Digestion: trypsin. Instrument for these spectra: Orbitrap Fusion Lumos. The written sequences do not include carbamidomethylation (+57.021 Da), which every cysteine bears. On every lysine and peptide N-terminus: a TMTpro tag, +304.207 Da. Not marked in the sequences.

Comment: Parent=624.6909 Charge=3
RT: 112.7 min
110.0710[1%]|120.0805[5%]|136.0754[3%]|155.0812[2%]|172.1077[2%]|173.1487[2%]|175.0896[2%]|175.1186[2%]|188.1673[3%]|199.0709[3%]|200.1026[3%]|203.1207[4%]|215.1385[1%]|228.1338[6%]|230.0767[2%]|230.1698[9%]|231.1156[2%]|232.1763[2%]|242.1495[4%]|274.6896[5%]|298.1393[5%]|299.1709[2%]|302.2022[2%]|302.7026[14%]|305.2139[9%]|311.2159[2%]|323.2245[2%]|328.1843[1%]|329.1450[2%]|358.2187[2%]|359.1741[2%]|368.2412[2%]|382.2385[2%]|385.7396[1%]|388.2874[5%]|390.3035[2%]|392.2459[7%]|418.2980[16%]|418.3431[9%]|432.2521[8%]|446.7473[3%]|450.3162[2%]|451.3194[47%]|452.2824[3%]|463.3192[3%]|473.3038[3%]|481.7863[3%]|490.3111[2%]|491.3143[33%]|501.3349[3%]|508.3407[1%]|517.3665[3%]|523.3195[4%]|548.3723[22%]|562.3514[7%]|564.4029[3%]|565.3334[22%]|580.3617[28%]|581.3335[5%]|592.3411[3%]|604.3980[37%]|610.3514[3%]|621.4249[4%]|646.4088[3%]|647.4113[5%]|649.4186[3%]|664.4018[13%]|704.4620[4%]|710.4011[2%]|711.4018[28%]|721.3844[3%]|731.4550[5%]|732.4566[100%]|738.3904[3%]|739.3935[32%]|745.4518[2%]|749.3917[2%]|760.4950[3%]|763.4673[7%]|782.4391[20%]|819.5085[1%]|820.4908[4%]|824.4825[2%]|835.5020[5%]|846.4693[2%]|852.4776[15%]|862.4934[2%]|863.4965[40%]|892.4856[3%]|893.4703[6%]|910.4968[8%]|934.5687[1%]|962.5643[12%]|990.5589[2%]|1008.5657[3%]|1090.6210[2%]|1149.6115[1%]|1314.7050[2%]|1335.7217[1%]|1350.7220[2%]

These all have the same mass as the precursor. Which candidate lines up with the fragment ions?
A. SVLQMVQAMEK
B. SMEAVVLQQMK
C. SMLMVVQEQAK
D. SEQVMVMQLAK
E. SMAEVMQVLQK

Answer: A, SVLQMVQAMEK. Ion matches (b and y): 12 for A, 2 for B, 3 for C, 3 for D and 2 for E.

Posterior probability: 0.99
Fragment ions: 172.1077 internal-QA-CO, 200.1026 internal-QA, 203.1207 internal-MV-CO, 228.1338 internal-VQ, 231.1156 internal-MV, 242.1495 internal-LQ, 299.1709 internal-VQA, 305.2139 tag ion, 359.1741 internal-QMV, 392.2459 b1, 446.7473 y5-H2O++, 451.3194 y1, 463.3192 a2, 473.3038 b2-H2O, 491.3143 b2, 562.3514 y2-H2O, 580.3617 y2, 604.3980 b3, 704.4620 a4, 711.4018 y3, 732.4566 b4, 782.4391 y4, 835.5020 a5, 846.4693 b5-NH3, 863.4965 b5, 892.4856 y5-H2O, 893.4703 y5-NH3, 910.4968 y5, 934.5687 a6, 962.5643 b6, 1090.6210 b7